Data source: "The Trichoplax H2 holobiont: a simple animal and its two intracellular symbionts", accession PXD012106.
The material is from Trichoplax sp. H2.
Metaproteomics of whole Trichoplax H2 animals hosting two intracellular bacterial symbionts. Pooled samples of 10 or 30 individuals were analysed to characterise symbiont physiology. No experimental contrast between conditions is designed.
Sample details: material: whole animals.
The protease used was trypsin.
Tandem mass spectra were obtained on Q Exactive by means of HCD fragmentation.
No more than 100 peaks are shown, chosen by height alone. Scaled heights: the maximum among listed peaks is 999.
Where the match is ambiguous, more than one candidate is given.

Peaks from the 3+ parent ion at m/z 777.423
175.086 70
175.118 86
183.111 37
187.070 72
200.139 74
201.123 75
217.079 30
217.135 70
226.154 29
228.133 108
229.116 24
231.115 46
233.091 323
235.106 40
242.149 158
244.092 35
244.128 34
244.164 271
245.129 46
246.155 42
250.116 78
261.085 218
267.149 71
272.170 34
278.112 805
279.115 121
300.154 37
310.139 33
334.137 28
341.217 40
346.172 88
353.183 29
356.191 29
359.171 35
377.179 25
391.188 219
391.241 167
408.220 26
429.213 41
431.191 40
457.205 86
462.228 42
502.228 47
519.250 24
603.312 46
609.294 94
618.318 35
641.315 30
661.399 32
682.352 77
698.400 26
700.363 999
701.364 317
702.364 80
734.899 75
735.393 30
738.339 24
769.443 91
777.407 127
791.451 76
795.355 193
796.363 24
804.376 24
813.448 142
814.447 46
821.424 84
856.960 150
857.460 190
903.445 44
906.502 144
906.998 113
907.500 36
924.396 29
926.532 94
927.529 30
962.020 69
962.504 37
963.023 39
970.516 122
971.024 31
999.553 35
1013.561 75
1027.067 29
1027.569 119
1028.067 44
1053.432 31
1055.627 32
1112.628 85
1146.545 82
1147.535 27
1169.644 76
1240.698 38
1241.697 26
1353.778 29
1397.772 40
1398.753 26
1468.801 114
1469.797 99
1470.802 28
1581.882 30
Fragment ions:
mz,ion
244.164,y2
391.241,y3
603.312,y5
700.363,y6
813.448,y7
926.532,y8
1169.644,y10
1397.772,y12
1468.801,y13
734.899,y13^2
1581.882,y14
791.451,y14^2
856.960,y15^2
906.502,y16^2
1027.067,y18^2
278.112,b2
391.188,b3
519.250,b4
618.318,b5
970.516,b17^2
226.154,y2-H2O
682.352,y6-H2O
962.020,y17-NH3^2
261.085,b2-NH3
502.228,b4-NH3
250.116,a2
187.070,int AD
200.139,int NL-CO
201.123,int DI-CO
217.135,int MI-CO
228.133,int NL
229.116,int DI
231.115,int VM
242.149,int LQ
244.128,int DK
245.129,int MI
300.154,int IAD
310.139,int PPD
341.217,int LQV
356.191,int NLQ
359.171,int QVM
431.191,int MIAD
457.205,int PPDF
279.115,b2 13C
701.364,y6 13C
702.364,y6 13C2
814.447,y7 13C
857.460,y15^2 13C
906.998,y16^2 13C
907.500,y16^2 13C2
927.529,y8 13C
971.024,b17^2 13C
1469.797,y13 13C
1470.802,y13 13C2
Leading candidate: YNLQVMIADIDKLLPPDFPK (firm, 99%)
Modified residues: none | Elemental formula: C109H172N24O30S